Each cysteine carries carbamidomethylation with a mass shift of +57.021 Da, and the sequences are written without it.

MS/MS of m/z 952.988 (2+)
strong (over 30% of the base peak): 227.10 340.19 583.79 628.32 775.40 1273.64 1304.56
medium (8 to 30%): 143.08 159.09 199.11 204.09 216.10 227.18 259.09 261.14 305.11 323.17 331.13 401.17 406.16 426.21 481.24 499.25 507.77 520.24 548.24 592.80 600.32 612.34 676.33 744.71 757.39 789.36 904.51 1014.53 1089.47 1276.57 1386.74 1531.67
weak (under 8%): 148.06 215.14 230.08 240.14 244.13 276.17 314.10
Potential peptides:
* AAEEFKVPAATSAIITNDG, probability 0.99
Modifications: none
Formula: C83H133N21O30
Intensity explained: 38%
Bond coverage: 10 of 18
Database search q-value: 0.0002
From protein: Ubiquitin-fold modifier 1 (Ufm1, P61961)
Marked peaks: 305.11 = y3 +NDG, 406.16 = y4 +T, 143.08 = b2 +AA, 401.17 = b4 +EE, 548.24 = b5 +F, 676.33 = b6 +K, 775.40 = b7 +V, 1014.53 = b10 +PAA, 507.77 = b10++, 1273.64 = b13 +TSA, 1386.74 = b14 +I, 757.39 = b7-H2O, 499.25 = b10-NH3++, 592.80 = b12-H2O++, 628.32 = b13-H2O++, 244.13 = a3, 520.24 = a5, 240.14 = internal-PAA, 331.13 = internal-TND

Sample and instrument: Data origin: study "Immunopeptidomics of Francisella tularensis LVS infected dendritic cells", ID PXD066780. Prep note: protease digestion skipped. MS/MS acquired on Q Exactive.